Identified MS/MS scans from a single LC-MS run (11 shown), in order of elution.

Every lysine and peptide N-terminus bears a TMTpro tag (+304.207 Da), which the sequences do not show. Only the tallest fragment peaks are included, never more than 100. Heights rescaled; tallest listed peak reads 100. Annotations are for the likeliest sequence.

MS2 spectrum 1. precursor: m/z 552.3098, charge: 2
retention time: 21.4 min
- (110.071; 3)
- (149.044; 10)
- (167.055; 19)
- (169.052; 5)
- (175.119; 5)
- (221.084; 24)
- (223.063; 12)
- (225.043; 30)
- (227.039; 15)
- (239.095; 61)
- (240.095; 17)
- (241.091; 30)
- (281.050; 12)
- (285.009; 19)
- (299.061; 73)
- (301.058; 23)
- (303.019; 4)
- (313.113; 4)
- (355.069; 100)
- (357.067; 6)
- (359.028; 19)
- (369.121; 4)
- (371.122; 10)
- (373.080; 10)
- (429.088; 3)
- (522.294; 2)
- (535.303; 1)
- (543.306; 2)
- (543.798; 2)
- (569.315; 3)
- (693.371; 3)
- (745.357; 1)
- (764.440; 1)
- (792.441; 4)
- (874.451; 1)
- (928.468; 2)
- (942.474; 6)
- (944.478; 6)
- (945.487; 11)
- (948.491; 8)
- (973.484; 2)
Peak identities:
y1 175.12
b5 792.44
b4 693.37
y5 569.32
imm(H) 110.07
parent-17(2+) 543.80
parent-18(2+) 543.31
b2 535.30
Proposed sequence: TETGVHR
Conf.: probable
Formula: C40[13C]7H79N13[15N]2O15
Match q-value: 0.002
Observed mass: 1102.605 Da
Residues the ladder does not order: T1-E2, T3-G4

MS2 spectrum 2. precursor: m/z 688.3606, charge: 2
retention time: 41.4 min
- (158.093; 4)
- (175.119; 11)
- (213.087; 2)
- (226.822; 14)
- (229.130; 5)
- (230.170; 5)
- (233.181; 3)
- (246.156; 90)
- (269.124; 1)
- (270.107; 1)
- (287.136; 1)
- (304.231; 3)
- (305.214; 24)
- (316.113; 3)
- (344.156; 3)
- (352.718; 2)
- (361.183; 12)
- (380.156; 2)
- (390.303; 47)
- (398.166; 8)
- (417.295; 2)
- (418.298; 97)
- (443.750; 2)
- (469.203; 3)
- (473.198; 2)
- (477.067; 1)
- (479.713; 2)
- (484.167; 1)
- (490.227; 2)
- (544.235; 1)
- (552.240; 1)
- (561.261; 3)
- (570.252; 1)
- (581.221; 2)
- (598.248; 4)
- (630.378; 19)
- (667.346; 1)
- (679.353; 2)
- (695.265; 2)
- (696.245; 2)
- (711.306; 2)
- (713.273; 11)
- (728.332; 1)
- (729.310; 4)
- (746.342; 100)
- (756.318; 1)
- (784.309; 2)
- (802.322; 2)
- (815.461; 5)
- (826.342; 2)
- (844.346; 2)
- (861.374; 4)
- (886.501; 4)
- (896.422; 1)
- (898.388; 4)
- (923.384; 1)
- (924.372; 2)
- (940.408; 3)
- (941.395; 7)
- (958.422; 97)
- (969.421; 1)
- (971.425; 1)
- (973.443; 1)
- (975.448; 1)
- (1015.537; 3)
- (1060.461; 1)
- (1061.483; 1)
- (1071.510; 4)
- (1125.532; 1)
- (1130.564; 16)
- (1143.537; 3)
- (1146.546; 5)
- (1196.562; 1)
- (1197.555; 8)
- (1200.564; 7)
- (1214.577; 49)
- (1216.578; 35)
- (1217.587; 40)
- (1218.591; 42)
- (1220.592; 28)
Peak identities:
y7 746.34
b1 418.30
y9 958.42
y2 246.16
a1 390.30
whole tag 305.21
b3 630.38
b8 1130.56
y3 361.18
y1 175.12
int. PDGQ 398.17
y9-17 941.40
b5 815.46
y2-17 229.13
y1-17 158.09
b6 886.50
y8 861.37
int. PDGQAE 598.25
y7-17 729.31
y3-17 344.16
y5 561.26
b7 1015.54
int. PDGQA 469.20
y9-18 940.41
int. AED 316.11
parent-18(2+) 679.35
y4-17 473.20
y4 490.23
y8-17 844.35
int. PD 213.09
y9(2+) 479.71
y5-17 544.24
int. PDG 270.11
y7-18 728.33
Proposed sequence: IPDGQAEDAR
Conf.: confident
Formula: C51[13C]7H95N15[15N]2O21
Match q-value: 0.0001
Observed mass: 1374.707 Da
Residues the ladder does not order: G4-Q5

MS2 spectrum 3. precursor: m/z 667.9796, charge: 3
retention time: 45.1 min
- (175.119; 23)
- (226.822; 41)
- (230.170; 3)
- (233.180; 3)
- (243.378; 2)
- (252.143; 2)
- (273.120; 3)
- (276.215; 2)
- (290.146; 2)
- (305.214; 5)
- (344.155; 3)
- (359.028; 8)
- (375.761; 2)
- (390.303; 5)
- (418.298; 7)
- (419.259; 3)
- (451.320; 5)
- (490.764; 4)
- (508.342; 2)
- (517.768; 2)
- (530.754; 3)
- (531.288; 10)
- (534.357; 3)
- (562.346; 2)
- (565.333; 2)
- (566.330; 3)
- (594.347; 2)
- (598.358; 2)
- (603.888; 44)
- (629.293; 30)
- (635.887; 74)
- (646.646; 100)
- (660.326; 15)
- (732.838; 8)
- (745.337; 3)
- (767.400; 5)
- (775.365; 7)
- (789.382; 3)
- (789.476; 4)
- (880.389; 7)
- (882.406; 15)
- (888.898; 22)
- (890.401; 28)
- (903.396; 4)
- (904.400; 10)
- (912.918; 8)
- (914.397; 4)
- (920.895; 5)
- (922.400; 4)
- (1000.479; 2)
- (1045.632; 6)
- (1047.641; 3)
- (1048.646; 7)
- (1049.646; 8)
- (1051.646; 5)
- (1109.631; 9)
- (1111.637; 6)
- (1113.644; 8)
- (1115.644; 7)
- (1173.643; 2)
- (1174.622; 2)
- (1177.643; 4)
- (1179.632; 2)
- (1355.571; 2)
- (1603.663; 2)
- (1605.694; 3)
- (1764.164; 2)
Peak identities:
parent-64(3+) 646.65
y1 175.12
y6 660.33
y8 904.40
y5 531.29
y7 775.37
whole tag 305.21
b13(2+) 914.40
y2-17 273.12
b1 419.26
y9(2+) 530.75
y3-17 344.16
b2 566.33
y2 290.15
Proposed sequence: NFDNM[+15.9949]REDEGLADR
Conf.: probable
Formula: C75[13C]7H129N23[15N]2O31S
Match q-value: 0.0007
Observed mass: 2000.917 Da
Residues the ladder does not order: D3-M5, G10-A12

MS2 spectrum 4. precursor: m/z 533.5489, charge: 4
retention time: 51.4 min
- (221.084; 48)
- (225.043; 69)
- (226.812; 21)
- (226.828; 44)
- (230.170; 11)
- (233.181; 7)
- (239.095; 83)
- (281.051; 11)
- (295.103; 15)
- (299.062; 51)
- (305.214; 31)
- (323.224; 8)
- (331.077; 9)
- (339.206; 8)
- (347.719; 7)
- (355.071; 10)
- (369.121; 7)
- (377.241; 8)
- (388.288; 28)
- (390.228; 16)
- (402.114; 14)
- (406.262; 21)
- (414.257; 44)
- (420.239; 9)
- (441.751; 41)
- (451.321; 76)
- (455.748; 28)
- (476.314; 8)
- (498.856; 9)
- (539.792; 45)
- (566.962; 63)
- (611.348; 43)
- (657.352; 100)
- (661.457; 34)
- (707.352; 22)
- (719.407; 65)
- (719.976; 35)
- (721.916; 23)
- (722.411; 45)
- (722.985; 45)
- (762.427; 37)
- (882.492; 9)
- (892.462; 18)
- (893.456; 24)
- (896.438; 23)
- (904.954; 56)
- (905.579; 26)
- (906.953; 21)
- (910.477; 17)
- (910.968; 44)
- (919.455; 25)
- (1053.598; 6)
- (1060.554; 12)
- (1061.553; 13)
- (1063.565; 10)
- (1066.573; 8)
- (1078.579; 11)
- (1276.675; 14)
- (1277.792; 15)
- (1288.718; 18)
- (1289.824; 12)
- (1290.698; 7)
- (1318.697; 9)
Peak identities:
y1 451.32
b7(2+) 539.79
y4(2+) 414.26
y8(2+) 611.35
b4-17 762.43
whole tag 305.21
b5(2+) 455.75
b5-17 893.46
b4(2+) 390.23
b7-17 1061.55
b7 1078.58
y6 1053.60
Proposed sequence: RNFGMPAPEGYRK
Conf.: probable
Formula: C83[13C]14H153N23[15N]4O24S
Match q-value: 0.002
Observed mass: 2130.166 Da
Residues the ladder does not order: R1-G4, P6-A7, P8-E9, G10-R12

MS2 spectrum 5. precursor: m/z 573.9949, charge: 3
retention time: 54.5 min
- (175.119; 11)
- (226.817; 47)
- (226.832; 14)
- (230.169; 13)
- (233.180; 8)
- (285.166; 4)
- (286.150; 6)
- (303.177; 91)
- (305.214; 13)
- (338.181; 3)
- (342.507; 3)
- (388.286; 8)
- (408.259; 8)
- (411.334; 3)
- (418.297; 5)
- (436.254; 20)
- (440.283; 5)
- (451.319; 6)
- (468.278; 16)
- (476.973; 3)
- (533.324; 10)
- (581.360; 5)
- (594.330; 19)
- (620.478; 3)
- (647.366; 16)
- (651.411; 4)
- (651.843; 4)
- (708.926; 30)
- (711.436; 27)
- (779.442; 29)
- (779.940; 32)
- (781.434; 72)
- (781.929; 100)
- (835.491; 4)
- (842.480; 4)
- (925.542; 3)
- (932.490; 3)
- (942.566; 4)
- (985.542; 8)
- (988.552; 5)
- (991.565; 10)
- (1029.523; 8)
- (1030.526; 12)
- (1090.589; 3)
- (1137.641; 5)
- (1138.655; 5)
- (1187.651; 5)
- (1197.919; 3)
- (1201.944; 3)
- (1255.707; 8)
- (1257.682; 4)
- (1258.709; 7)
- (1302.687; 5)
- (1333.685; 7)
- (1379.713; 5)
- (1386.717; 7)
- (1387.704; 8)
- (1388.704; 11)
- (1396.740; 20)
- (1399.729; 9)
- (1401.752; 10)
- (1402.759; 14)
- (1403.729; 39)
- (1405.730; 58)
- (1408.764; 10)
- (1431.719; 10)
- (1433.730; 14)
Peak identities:
y7(2+) 594.33
b3 647.37
whole tag 305.21
y1 175.12
b2 533.32
y8 1302.69
b1 418.30
y7 1187.65
y5 942.57
y8(2+) 651.84
y5-17 925.54
b6-18 932.49
y2 338.18
Proposed sequence: LDNMATKYR
Conf.: probable
Formula: C63[13C]14H128N16[15N]4O21S
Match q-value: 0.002
Observed mass: 1718.963 Da
Residues the ladder does not order: A5-K7

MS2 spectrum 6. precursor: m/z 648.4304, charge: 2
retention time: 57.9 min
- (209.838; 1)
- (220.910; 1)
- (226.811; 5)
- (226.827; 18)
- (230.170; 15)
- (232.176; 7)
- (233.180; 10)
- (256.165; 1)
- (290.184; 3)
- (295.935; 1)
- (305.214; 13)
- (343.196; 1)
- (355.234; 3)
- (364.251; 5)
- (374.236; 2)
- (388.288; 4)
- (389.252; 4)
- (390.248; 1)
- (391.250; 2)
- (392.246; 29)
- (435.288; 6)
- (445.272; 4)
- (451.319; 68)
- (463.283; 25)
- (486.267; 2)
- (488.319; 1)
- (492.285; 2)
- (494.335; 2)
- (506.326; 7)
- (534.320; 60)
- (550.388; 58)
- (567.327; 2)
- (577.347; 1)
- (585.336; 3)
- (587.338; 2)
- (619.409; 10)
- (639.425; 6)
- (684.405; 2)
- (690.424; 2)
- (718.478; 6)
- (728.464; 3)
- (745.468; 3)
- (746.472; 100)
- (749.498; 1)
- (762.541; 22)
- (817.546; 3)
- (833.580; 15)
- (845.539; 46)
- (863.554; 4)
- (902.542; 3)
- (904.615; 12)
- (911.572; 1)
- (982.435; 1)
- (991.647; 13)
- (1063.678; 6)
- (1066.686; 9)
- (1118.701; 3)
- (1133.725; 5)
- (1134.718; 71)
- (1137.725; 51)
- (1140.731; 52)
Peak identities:
b5 746.47
y1 451.32
b3 534.32
y2 550.39
b6 845.54
b1 392.25
b2 463.28
y4 762.54
y5 833.58
whole tag 305.21
y6 904.62
a3 506.33
a5 718.48
a2 435.29
parent-18(2+) 639.43
a1 364.25
b2-18 445.27
int. AALV 355.23
a6 817.55
b5-18 728.46
int. AAL 256.17
Proposed sequence: SAALVVK
Conf.: confident
Formula: C47[13C]14H108N10[15N]4O15
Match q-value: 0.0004
Observed mass: 1294.846 Da
Residues the ladder does not order: L4-V5

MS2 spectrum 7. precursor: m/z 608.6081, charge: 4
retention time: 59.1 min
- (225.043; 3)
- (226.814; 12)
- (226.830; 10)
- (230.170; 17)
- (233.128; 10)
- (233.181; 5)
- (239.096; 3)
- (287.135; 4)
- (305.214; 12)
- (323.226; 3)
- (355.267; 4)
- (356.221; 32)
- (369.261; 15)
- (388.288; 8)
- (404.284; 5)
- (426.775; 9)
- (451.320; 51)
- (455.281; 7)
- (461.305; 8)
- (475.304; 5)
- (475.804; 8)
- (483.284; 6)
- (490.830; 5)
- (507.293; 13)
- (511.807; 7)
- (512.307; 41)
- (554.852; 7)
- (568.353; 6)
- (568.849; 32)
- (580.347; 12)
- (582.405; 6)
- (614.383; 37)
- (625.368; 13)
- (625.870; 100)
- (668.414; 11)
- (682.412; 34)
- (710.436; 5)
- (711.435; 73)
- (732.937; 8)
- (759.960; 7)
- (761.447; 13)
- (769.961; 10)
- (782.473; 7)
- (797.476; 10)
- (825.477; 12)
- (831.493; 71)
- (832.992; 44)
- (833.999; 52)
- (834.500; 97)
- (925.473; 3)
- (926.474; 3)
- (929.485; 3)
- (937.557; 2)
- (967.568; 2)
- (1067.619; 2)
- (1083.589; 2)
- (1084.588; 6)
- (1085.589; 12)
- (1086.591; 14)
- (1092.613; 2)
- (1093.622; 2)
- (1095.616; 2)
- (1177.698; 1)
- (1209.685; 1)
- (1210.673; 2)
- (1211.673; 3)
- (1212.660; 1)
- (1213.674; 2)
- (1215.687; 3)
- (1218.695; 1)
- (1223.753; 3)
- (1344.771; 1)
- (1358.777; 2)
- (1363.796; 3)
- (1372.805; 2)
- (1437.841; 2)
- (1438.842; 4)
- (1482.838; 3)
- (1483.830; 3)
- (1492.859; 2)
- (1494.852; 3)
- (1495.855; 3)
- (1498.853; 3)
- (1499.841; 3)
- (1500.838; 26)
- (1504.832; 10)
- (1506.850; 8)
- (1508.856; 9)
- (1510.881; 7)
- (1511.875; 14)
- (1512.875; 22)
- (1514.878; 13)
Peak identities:
b6(2+) 625.87
y3 711.44
y1 451.32
b4(2+) 512.31
y2 614.38
b7(2+) 682.41
y3(2+) 356.22
b5(2+) 568.85
b1(2+) 369.26
b9(2+) 761.45
whole tag 305.21
b10(2+) 825.48
b2(2+) 426.78
b8(2+) 732.94
y4 782.47
b3(2+) 455.28
int. TGQ 287.14
Proposed sequence: KDGNLNLTGQAPYK
Conf.: confident
Formula: C90[13C]21H182N22[15N]6O31
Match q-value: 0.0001
Observed mass: 2430.403 Da
Residues the ladder does not order: none

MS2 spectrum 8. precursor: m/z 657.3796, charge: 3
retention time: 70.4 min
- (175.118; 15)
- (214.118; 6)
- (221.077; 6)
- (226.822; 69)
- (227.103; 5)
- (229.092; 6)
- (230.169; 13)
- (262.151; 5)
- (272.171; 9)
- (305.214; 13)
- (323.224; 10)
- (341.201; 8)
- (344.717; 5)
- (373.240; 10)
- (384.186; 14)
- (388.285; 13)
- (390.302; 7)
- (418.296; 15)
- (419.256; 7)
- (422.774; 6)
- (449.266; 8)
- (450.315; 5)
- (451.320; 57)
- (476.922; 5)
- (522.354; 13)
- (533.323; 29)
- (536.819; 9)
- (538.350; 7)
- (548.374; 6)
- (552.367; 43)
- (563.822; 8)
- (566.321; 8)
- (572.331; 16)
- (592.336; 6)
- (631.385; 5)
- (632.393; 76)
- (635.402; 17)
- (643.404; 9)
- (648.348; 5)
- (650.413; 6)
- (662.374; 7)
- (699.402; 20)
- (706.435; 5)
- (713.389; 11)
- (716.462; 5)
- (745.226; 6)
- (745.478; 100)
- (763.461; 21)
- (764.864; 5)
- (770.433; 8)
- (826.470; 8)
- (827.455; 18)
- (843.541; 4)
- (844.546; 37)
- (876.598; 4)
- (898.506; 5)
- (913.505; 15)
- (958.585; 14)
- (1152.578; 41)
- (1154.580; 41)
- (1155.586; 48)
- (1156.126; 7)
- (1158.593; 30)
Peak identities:
b4 745.48
b3 632.39
y1 451.32
y2 552.37
b5 844.55
b2 533.32
y5-64 763.46
y3 699.40
y5 827.46
y3-64 635.40
b1 418.30
b6 958.59
whole tag 305.21
y3-18(2+) 341.20
y4 770.43
a1 390.30
int. NN 229.09
int. VN 214.12
y6 898.51
Proposed sequence: IDVLVNNAGAM[+15.9949]TK
Conf.: confident
Formula: C73[13C]14H150N18[15N]4O26S
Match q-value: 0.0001
Observed mass: 1969.117 Da
Residues the ladder does not order: none

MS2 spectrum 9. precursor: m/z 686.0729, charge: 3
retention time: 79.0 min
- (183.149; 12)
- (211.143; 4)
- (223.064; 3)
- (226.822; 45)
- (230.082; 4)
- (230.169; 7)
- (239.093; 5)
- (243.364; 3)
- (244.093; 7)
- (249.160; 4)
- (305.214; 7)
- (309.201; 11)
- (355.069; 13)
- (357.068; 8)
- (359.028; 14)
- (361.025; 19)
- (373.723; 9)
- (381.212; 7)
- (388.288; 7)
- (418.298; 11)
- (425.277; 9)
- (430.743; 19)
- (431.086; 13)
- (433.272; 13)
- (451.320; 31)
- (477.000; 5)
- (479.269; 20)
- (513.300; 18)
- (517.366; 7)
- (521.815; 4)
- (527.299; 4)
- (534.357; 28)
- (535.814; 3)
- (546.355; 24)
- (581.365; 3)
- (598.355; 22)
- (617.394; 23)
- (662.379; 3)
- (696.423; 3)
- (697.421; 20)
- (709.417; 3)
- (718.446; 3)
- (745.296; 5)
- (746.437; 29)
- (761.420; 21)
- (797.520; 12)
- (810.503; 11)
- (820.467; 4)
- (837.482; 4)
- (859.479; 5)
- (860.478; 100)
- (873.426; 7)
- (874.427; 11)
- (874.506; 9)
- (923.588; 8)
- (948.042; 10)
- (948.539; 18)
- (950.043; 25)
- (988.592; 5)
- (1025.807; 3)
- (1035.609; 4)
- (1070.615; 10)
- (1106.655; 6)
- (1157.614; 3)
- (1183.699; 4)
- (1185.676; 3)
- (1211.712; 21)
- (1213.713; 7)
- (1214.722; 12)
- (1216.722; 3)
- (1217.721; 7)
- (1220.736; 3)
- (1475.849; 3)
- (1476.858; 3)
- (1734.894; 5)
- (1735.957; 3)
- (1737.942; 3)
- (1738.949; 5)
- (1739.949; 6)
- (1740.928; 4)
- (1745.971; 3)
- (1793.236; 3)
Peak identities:
b1 418.30
y4(2+) 425.28
whole tag 305.21
y7 1106.66
b4 837.48
y6 1035.61
y10 iso1 1476.86
b2 581.37
y10 1475.85
b3 709.42
y3-18 718.45
Proposed sequence: LYQQLAADLKER
Conf.: probable
Formula: C80[13C]14H156N20[15N]4O26
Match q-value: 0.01
Observed mass: 2055.197 Da
Residues the ladder does not order: A7-D8, L9-R12
Apparently also in the isolation window: QIAENPILLYM[+15.9949]K/3 at m/z 686.40, with y1 451.32, b2 546.36, y2 598.36, b3 617.39, b4 746.44, y3 761.42, b5 860.48, y4 874.51, b7 1070.62, b8 1183.70

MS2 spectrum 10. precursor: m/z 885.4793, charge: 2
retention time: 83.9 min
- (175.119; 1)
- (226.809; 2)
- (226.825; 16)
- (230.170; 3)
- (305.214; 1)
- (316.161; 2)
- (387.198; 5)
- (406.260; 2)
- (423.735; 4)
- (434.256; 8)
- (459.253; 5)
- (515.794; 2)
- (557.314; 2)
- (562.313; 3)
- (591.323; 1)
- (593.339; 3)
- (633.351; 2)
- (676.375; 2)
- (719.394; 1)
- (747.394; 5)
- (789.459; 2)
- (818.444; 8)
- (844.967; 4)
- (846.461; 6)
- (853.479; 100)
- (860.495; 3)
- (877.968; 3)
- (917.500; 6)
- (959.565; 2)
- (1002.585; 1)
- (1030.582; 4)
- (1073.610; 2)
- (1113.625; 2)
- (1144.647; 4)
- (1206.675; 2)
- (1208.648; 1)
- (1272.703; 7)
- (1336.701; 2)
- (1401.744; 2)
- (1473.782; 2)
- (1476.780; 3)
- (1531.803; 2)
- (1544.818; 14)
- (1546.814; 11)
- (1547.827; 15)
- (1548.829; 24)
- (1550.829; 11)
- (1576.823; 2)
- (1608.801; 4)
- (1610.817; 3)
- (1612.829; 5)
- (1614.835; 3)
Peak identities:
parent-64(2+) 853.48
b1 434.26
y12-64 1272.70
b6 917.50
b5 846.46
b4 747.39
b7 1030.58
y11-64 1144.65
b2 562.31
y8-64 860.50
y5 593.34
b3 633.35
y10-64 1073.61
y6-64 676.38
a1 406.26
y12 1336.70
y7-64 789.46
y9-64 959.57
y3-17 316.16
b8-64 1113.63
a4 719.39
y1 175.12
a7 1002.59
whole tag 305.21
y11 1208.65
Proposed sequence: EQANVALM[+15.9949]FLTGR
Conf.: probable
Formula: C71[13C]7H129N19[15N]2O23S
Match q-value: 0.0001
Observed mass: 1768.944 Da
Residues the ladder does not order: F9-G12

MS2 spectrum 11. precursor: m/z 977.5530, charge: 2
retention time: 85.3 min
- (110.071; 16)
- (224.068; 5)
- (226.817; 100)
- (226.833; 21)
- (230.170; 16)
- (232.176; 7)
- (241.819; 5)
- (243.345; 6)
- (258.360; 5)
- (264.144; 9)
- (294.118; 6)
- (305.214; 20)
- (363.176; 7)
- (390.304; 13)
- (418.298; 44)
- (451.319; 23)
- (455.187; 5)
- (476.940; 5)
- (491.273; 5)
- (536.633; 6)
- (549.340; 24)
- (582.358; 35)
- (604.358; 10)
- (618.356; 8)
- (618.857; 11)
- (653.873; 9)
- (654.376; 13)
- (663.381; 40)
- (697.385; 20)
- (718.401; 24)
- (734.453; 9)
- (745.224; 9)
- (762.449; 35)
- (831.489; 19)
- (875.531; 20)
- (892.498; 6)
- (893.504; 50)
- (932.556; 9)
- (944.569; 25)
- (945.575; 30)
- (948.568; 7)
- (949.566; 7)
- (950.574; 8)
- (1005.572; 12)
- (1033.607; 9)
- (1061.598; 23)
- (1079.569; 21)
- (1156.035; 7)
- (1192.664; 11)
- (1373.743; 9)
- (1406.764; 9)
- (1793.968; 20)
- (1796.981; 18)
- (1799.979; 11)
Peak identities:
y5 893.50
b1 418.30
b3 663.38
b4 762.45
y2 582.36
b2 549.34
b7 1061.60
y1 451.32
y7 1079.57
whole tag 305.21
y3 697.39
b5 875.53
a1 390.30
y8 1192.66
b6 932.56
a7 1033.61
a4 734.45
Proposed sequence: IMNVLGEPVDMK
Conf.: confident
Formula: C74[13C]14H150N16[15N]4O24S2
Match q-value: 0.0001
Observed mass: 1953.091 Da
Residues the ladder does not order: P8-V9
Apparently also in the isolation window: GELNILPGHAPLITTLETGVM[+15.9949]K/3 at m/z 976.90, with b3 604.36, b4 718.40, b5 831.49, b6 944.57

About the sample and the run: Digest: trypsin. Acquisition instrument: Orbitrap Fusion Lumos.